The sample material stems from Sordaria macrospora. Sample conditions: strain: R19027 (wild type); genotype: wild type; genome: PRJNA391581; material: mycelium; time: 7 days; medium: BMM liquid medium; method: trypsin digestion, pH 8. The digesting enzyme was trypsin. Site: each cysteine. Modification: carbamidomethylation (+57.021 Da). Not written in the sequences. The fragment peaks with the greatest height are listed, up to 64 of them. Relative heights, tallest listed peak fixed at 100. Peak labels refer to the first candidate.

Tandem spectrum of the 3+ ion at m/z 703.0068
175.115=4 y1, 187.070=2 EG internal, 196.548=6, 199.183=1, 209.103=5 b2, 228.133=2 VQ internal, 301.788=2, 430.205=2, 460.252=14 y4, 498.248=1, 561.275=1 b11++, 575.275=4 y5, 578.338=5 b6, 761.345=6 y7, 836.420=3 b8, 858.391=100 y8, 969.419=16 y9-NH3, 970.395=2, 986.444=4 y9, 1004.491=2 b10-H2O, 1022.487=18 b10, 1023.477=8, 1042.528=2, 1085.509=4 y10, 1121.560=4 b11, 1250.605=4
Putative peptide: AHKAAVEEGEVQPGEDGLDR
Match probability: 0.90
PTMs: none
Share of listed intensity explained: 87%
Order not fixed by the main ion series: A1-H2, K3-V6, G9-E10, G14-E15, G17-D19